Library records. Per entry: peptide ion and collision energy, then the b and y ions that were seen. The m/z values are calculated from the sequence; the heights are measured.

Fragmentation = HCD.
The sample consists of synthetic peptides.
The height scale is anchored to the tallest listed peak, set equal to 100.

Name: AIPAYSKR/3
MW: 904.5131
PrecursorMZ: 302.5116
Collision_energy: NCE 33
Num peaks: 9
175.119 64 y1
185.128 6 b2
277.158 3 y4 2+
303.214 23 y2
312.677 3 y5 2+
361.203 5 y6 2+
390.246 31 y3
553.309 62 y4
624.346 100 y5

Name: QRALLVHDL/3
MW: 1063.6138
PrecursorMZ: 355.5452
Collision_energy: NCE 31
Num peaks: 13
132.102 9 y1
143.087 5 b2 2+
178.606 7 b3 2+
247.129 7 y2
285.167 57 b2
355.216 8 y6 2+
356.204 70 b3
384.188 100 y3
469.288 62 b4
483.256 38 y4
582.372 11 b5
596.340 11 y5
681.441 7 b6

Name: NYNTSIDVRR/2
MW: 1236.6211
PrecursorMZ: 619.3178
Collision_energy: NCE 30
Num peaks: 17
175.119 62 y1
278.114 53 b2
331.220 3 y2
392.156 19 b3
423.743 14 y7 2+
430.288 100 y3
480.765 29 y8 2+
493.204 11 b4
545.315 14 y4
562.296 32 y9 2+
658.399 7 y5
745.432 15 y6
808.347 12 b7
846.479 18 y7
907.416 78 b8
960.522 22 y8
1063.517 22 b9

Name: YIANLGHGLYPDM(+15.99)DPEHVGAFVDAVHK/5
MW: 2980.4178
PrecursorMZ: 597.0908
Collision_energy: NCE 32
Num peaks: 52
147.113 21 y1
227.642 6 y4 2+
277.155 56 b2
284.172 75 y2
285.156 5 y5 2+
315.171 2 y9 3+
334.690 10 y6 2+
348.192 7 b3
383.240 17 y3
385.203 3 b7 2+
408.224 4 y7 2+
413.714 3 b8 2+
454.277 40 y4
462.235 6 b4
470.256 5 b9 2+
472.253 3 y9 2+
521.788 5 y10 2+
551.788 3 b10 2+
569.304 100 y5
590.317 20 y11 2+
600.314 3 b11 2+
627.293 52 y17 3+
632.340 2 b6
654.838 3 y12 2+
668.373 32 y6
681.647 5 y18 3+
703.365 58 y13 2+
760.878 15 y14 2+
769.399 5 b7
784.036 3 y21 3+
803.043 3 y22 3+
815.441 15 y7
826.421 75 b8
834.396 20 y15 2+
840.737 5 y23 3+
878.752 5 y24 3+
886.478 7 y8
891.909 17 y16 2+
901.906 4 b16 2+
902.431 8 y25 3+
939.505 18 b9
940.436 37 y17 2+
943.500 52 y9
1019.970 7 b18 2+
1021.967 5 y18 2+
1042.568 14 y10
1048.481 2 b19 2+
1083.999 6 b20 2+
1102.568 10 b10
1107.020 2 y20 2+
1179.627 3 y11
1405.722 4 y13

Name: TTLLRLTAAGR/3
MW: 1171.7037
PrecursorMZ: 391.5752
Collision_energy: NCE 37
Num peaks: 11
175.119 24 y1
203.103 15 b2
232.140 9 y2
303.178 17 y3
372.727 17 y7 2+
374.215 30 y4
429.271 69 b4
475.262 44 y5
485.811 100 y9 2+
536.335 37 y10 2+
588.346 56 y6

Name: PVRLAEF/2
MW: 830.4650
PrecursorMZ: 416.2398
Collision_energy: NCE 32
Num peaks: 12
166.086 100 y1
197.128 6 b2
233.660 8 b4 2+
269.179 26 b5 2+
295.129 1 y2
333.700 20 b6 2+
353.230 29 b3
466.314 21 b4
537.351 70 b5
635.351 41 y5
666.393 92 b6
734.420 64 y6

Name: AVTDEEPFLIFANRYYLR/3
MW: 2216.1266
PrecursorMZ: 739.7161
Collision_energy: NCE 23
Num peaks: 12
171.113 30 b2
272.160 9 b3
387.187 4 b4
516.230 4 b5
551.793 2 y8 2+
608.335 1 y9 2+
645.273 5 b6
786.938 43 y12 2+
851.459 24 y13 2+
915.981 23 y14 2+
973.494 28 y15 2+
1024.018 100 y16 2+

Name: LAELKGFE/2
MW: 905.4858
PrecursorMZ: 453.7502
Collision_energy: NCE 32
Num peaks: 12
148.060 25 y1
185.128 70 b2
295.129 7 y2
314.171 23 b3
352.150 4 y3
427.255 2 b4
480.245 100 y4
593.329 62 y5
612.372 4 b6
722.372 60 y6
759.440 2 b7
793.409 74 y7

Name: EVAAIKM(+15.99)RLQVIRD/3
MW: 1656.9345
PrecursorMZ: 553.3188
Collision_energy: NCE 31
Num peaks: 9
229.118 22 b2
300.155 12 b3
371.193 5 b4
523.792 5 y8 2+
587.840 15 y9 2+
612.372 12 b6
644.382 20 y10 2+
679.900 37 y11 2+
715.419 100 y12 2+

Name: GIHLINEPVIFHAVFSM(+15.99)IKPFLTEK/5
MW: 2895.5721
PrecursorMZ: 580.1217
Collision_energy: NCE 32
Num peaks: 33
147.113 29 y1
171.113 15 b2
308.172 64 b3
367.708 6 y6 2+
377.203 21 y3
389.216 19 b7 2+
421.256 73 b4
431.755 5 y7 2+
437.743 6 b8 2+
487.277 5 b9 2+
490.287 9 y4
534.340 47 b5
555.301 26 y14 3+
604.324 24 y15 3+
605.331 20 y10 2+
637.356 10 y5
642.018 47 y16 3+
648.383 57 b6
675.041 27 y17 3+
678.865 18 y11 2+
707.392 86 y18 3+
728.399 27 y12 2+
734.408 100 y6
763.918 42 y13 2+
777.425 52 b7
832.447 40 y14 2+
862.503 19 y7
874.478 13 b8
905.982 36 y15 2+
962.524 20 y16 2+
975.587 8 y8
1209.655 6 y10
1526.829 5 y13